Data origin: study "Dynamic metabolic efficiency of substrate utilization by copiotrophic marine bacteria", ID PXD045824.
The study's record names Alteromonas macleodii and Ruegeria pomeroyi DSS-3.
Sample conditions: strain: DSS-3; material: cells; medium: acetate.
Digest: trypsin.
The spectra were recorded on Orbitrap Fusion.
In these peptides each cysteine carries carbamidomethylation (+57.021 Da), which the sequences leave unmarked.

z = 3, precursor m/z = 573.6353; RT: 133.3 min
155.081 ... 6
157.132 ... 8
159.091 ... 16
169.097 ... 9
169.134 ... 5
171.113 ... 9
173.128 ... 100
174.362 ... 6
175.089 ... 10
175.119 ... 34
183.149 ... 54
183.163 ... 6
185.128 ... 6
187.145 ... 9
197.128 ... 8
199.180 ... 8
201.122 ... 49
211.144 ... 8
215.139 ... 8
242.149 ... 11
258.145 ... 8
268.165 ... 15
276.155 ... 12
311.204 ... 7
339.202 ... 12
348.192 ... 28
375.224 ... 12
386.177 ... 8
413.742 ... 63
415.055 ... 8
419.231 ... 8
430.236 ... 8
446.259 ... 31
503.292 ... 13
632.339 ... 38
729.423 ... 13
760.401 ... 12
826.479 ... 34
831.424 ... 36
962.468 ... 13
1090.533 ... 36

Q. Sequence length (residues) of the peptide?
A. Residue count: 16.

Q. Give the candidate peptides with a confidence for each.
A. SLFAPIGAMAQWAVEK
Certainty: 99%
Alternative assignments: nothing close

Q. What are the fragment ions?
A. 276.155 -> y2, 375.224 -> y3, 446.259 -> y4, 632.339 -> y5, 760.401 -> y6, 831.424 -> y7, 962.468 -> y8, 1090.533 -> y10, 201.122 -> b2, 348.192 -> b3, 419.231 -> b4, 258.145 -> y2-H2O, 173.128 -> a2, 169.097 -> internal-AP, 171.113 -> internal-IG, 183.149 -> internal-PI-CO, 211.144 -> internal-PI, 242.149 -> internal-IGA, 268.165 -> internal-PIG, 339.202 -> internal-APIG, 159.091 -> immonium W

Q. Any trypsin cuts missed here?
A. Missed sites: 0.